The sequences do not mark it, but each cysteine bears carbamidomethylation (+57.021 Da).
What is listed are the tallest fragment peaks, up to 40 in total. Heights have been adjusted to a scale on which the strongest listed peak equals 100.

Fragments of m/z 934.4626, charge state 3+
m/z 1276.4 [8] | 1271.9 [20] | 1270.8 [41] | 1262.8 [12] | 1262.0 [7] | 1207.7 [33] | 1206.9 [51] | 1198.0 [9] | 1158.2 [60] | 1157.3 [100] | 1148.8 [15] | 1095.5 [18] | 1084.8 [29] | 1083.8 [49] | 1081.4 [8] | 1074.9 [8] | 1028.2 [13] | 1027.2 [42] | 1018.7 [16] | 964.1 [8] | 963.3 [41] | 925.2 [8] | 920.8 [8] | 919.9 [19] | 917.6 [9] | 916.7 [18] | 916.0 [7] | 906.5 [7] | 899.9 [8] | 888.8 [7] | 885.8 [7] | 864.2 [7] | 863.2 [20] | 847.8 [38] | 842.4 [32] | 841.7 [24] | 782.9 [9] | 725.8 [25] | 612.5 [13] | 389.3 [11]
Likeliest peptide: FIQVFLQSICDGERDEN(deam)HPNLIR
Posterior probability: 55%
Alternative assignments: FIQVFLQ(deam)SICDGERDENHPNLIR, 25%
The peaks do not settle the modification site.
Precursor neutral mass: 2800.366 Da
Annotated peaks (best match): 389.3 = b(3) | 612.5 = y(5) | 725.8 = y(12)++ | 847.8 = b(14)++ or y(21)+++ | 863.2 = y(14)++ | 885.8 = y(22)+++ | 919.9 = y(15)++ | 963.3 = y(16)++ or b(8) | 1027.2 = b(17)++ | 1074.9 = y(18)-H2O++ | 1083.8 = y(18)++ | 1095.5 = b(18)++ | 1148.8 = y(19)-H2O++ | 1157.3 = y(19)++ | 1206.9 = y(20)++ | 1262.0 = y(21)-H2O++

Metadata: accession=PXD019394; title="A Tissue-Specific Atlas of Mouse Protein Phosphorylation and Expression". Derived from Mus musculus. Recorded for this sample: run type: fraction series; material: brain; extract: whole proteome, in-gel tryptic digest; fraction: 11. The digestion used trypsin. Fragmentation by CID; spectra measured on LTQ Orbitrap. Fragment m/z values are accurate only to about 0.5.